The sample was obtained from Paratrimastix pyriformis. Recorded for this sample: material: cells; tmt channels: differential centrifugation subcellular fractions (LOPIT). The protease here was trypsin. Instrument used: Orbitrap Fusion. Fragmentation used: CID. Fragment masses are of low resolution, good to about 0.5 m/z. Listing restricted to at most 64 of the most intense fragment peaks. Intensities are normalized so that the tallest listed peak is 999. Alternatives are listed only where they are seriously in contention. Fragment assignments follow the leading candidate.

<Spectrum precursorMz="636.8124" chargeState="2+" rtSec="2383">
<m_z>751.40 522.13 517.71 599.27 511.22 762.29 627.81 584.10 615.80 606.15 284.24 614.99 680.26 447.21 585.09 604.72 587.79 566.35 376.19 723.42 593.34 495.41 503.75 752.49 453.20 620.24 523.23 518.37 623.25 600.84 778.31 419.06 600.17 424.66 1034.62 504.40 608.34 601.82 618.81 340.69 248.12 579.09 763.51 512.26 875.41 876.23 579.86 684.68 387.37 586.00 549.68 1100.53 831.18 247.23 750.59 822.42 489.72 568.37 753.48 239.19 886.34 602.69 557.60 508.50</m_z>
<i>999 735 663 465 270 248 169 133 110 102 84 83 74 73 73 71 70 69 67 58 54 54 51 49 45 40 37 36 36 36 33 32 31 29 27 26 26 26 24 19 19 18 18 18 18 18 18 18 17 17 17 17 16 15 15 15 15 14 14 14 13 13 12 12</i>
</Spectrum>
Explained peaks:
mz,ion
522.13,y5+
593.34,y6+ +A
778.31,y9+ +AGG
495.41,b3+ +[+229.1629]-GAH
566.35,b4+ +A
623.25,b5+ +G
680.26,b6+ +G
751.40,b7+ +A
1034.62,b10+ +PGE
517.71,b10++
599.27,b11++ +Y
723.42,a7+
627.81,precursor-H2O++
523.23,y5+ iso1
752.49,b7+ iso1
Proposed sequence: [+229.1629]-GAHAGGAPGEYG
Chance of being right: 99%
Competing matches: none
Modifications: a TMT 6/10/11-plex tag on the N-terminus | Molecular formula: C52[13C]4H82N15[15N]O18 | Matched intensity: 62% | Cleavages seen: 7 of 11 | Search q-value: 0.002 | Protein match: RNA binding protein (PAPYR_1901, A0ABQ8UYD9) | Protein positions: 337-348 | Neutral mass: 1271.610 Da | Stretches of unproven order: G1-H3, P8-E10